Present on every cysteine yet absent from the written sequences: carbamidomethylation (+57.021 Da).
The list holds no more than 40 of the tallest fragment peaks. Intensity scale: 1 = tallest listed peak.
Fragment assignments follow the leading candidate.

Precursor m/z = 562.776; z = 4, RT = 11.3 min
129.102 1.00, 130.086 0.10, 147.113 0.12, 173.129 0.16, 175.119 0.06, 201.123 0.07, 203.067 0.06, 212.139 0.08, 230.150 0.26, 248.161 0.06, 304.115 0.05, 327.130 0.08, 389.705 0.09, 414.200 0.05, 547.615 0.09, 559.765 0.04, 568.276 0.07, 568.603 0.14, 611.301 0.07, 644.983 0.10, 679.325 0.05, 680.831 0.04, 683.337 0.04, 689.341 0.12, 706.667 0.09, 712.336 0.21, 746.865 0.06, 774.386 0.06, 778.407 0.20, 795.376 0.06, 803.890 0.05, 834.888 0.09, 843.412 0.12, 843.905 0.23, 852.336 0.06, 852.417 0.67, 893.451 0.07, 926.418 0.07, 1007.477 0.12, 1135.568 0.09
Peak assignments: 147.113 y1 +K, 248.161 y2 +T, 778.407 y7, 389.705 y7^2, 1007.477 y9 +NN(+0.98), 568.276 y10^2 +Q, 689.341 y12^2 +NK, 746.865 y13^2 +D, 568.603 y15^3 +PN, 611.301 y16^3 +K, 644.983 y17^3 +T, 683.337 y18^3 +D, 712.336 y19^3 +S, 201.123 b2 +LS, 129.102 y1-H2O, 130.086 y1-NH3, 230.150 y2-H2O, 559.765 y10-NH3^2, 680.831 y12-NH3^2, 795.376 y14-NH3^2, 173.129 a2, 203.067 SD internal, 304.115 SDT internal, 327.130 PND internal
Match: LSDTKPNDNKQNN(+0.98)GRSETTK
Probability: 0.98
Formula: C89H150N30O38
Calculated monoisotopic mass: 2247.0727 Da
Bond coverage: 12 of 19
Source protein: Nipped-B-like protein (NIPBL, Q6KC79)
Location: 678-697
Protein's organism: Homo sapiens
Measured neutral mass: 2247.075 Da

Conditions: Sample origin: Homo sapiens. The sample: clinical group: histologically normal; time: fetal; material: gut; extract: basic reversed-phase peptide fractionation; method: basic reversed-phase fractionation, LTQ Orbitrap Elite; fraction: 05. Enzymatic digestion was performed using trypsin. Spectra were acquired by HCD fragmentation.